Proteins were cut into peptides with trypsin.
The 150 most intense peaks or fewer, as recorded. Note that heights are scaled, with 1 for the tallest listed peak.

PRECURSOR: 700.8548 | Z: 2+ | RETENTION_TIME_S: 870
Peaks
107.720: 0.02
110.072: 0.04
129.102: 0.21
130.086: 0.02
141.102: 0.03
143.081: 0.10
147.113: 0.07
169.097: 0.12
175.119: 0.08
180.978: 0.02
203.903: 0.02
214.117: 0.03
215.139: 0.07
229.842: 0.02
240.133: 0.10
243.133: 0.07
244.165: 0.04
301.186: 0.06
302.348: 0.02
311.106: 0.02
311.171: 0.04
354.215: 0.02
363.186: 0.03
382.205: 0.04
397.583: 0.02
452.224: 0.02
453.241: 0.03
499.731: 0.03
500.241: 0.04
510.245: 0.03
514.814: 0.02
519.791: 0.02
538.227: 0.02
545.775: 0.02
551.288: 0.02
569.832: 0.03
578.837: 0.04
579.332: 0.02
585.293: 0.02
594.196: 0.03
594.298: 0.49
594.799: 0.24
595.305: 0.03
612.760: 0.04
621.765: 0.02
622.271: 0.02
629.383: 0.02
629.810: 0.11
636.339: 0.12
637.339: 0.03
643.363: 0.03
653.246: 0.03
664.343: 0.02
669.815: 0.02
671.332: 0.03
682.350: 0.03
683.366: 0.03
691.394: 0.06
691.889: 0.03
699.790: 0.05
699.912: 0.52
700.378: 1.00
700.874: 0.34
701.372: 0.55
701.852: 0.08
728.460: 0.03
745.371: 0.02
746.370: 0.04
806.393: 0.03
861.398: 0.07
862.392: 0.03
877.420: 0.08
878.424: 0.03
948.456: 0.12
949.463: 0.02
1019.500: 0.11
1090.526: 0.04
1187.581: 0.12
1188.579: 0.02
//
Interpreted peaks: 147.113 y1, 363.186 y3, 806.393 y7, 877.420 y8, 948.456 y9, 1019.500 y10, 510.245 y10^2+, 1090.526 y11, 545.775 y11^2+, 1187.581 y12, 594.298 y12^2+, 629.810 y13^2+, 143.081 b2, 214.117 b3, 311.171 b4, 382.205 b5, 453.241 b6, 129.102 y1-H2O, 130.086 y1-NH3, 585.293 y12-H2O^2+, 141.102 internal AP-CO, 169.097 internal AP, 240.133 internal AAP, 594.799 y12^2+ iso1, 595.305 y12^2+ iso2, 878.424 y8 iso1, 949.463 y9 iso1, 1188.579 y12 iso1
Peptide: AAAPAAAADAEKSEK
Certainty: near certain, 99%
Modified residues: none
Elemental formula: C58H97N17O23
Calculated mass: 1399.6943 Da
Mass error: +0.5 ppm
Bonds covered: 9 of 14
Precursor neutral mass: 1399.695 Da
Order taken from the database: D9-K12, S13-E14